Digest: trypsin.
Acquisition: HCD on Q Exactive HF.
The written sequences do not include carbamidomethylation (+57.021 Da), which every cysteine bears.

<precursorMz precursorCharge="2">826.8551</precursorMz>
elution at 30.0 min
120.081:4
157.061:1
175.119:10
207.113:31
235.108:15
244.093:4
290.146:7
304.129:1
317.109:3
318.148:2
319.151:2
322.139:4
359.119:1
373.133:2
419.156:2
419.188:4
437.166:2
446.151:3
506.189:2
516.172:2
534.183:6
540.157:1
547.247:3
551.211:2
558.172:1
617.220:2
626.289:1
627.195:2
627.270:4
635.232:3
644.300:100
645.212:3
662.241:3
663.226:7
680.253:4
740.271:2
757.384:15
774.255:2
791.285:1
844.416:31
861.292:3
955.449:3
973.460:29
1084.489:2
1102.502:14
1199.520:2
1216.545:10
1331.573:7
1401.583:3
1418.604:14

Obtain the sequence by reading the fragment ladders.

With a charge of 2+, the precursor at m/z 826.8551 amounts to 1651.696 Da as a neutral molecule.

The y series is read from the C-terminus and starts from water plus a proton (19.018):
y1 175.119: +156.101 = R
y2 290.146: +115.027 = D
y3 419.188: +129.042 = E
y4 547.247: +128.059 = Q
y5 644.300: +97.053 = P
y6 757.384: +113.084 = L/I
y7 844.416: +87.032 = S
y8 973.460: +129.044 = E
y9 1102.502: +129.042 = E
y10 1216.545: +114.043 = N
y11 1331.573: +115.028 = D
y12 1418.604: +87.031 = S
Between the last y ion and the whole peptide (MH+): 234.10 = a gap that fits A + Y, or F + S, or H + P (order open)

Starting from a proton (1.007), the b series reads from the N-terminus:
b2 235.108: +234.101 = a gap that fits A + Y, or F + S, or H + P (order open)
b3 322.139: +87.031 = S
b4 437.166: +115.027 = D
b5 551.211: +114.045 = N
b6 680.253: +129.042 = E

Result: [234.101]SDNEESLPQEDR, incomplete where a mass is shown. Read L as L or I.

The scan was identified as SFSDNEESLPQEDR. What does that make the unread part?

234.101 = SF (calculated 234.100)
Total: 1651.696 Da calculated, 1651.696 Da from the precursor.

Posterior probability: 99%
Interpreted peaks: {"Imm-F": 120.081, "y1": 175.119, "a2": 207.113, "b2": 235.108, "int(NE)": 244.093, "y2": 290.146, "b3-H2O": 304.129, "int(SDN)": 317.109, "b3": 322.139, "int(DNE)": 359.119, "int(NEE)": 373.133, "b4-H2O": 419.156, "y3": 419.188, "b4": 437.166, "int(SDNE)": 446.151, "b5-NH3": 534.183, "y4": 547.247, "b5": 551.211, "y5-H2O": 626.289, "y5-NH3": 627.270, "y5": 644.300, "b6-H2O": 662.241, "b6-NH3": 663.226, "b6": 680.253, "y6": 757.384, "b7-H2O": 791.285, "y7": 844.416, "y8-H2O": 955.449, "y8": 973.460, "y9-H2O": 1084.489, "y9": 1102.502, "y10-NH3": 1199.520, "y10": 1216.545, "y11": 1331.573, "y12-NH3": 1401.583, "y12": 1418.604}